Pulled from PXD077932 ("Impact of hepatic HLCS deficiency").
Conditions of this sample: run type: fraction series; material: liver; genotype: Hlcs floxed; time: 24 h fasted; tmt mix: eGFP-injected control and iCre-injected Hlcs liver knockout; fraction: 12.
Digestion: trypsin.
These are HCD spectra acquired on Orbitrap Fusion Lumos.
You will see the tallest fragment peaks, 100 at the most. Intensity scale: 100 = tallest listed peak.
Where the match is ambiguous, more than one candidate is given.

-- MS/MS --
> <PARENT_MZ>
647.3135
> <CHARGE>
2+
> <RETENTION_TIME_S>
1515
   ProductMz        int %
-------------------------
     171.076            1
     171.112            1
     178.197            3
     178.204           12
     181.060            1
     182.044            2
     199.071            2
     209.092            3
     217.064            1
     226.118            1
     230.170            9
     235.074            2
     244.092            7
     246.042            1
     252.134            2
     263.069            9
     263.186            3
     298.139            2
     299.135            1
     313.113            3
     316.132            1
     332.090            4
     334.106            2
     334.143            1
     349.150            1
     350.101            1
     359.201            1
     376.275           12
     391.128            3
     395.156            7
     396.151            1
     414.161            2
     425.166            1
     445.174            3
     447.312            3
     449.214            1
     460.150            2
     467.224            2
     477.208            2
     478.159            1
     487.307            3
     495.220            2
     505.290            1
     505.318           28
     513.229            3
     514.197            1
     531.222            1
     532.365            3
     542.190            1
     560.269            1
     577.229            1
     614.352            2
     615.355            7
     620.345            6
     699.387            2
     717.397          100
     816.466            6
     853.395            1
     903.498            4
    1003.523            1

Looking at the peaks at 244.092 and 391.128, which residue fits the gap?
Measured gap 147.036 versus residue mass 147.035: a match to methionine (M) with oxidation.

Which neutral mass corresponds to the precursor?
Using (m/z − 1.00728) × 2, the mass is 1292.612 Da.

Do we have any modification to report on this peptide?
Yes - oxidation on M4 and a TMT 6/10/11-plex tag on K10.

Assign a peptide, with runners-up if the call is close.
  GADM(+15.99)SVPDEK(+229.16): 99%

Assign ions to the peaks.
717.40 (y4), 505.32 (y2), 376.28 (y1), 263.07 (int. DM(+15.99)), 230.17 (whole tag), 244.09 (b3), 620.35 (y3), 816.47 (y5), 903.50 (y6), 332.09 (int. DM(+15.99)S-H2O), 391.13 (b4), 487.31 (y2-H2O), 513.23 (b6-CH4SO), 414.16 (b5-CH4SO), 334.11 (int. ADM(+15.99)), 699.39 (y4-H2O), 235.07 (int. M(+15.99)S), 460.15 (b5-H2O), 217.06 (int. M(+15.99)S-H2O), 334.14 (int. M(+15.99)SV), 577.23 (b6), 478.16 (b5), 316.13 (int. M(+15.99)SV-H2O), 350.10 (int. DM(+15.99)S)

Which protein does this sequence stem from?
Rabankyrin-5 (Ankfy1, Q810B6), residues 678 to 687.

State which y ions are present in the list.
y1, y2, y3, y4, y5 and y6.